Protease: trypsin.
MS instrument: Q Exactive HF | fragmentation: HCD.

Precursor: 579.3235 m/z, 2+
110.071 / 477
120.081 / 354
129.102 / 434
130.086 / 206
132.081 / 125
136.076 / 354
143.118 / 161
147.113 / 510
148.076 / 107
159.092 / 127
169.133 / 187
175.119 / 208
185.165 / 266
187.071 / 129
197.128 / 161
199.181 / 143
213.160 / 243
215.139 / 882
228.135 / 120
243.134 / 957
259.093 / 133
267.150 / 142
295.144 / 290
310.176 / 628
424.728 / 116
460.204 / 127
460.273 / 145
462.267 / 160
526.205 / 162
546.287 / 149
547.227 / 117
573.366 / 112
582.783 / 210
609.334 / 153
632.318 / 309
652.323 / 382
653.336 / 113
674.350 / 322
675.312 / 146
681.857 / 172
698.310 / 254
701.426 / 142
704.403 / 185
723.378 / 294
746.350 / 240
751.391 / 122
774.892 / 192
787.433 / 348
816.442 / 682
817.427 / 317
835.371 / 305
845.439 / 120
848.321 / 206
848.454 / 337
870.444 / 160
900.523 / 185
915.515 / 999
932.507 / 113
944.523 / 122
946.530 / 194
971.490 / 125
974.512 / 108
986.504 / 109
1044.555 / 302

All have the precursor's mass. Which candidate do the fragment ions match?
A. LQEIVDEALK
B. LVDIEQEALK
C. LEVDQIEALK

Final answer: C, LEVDQIEALK.

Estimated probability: 99%
Peak assignments: 147.113 (y1), 460.273 (y4), 573.366 (y5), 701.426 (y6), 816.442 (y7), 915.515 (y8), 1044.555 (y9), 243.134 (b2), 129.102 (y1-H2O), 130.086 (y1-NH3), 215.139 (a2)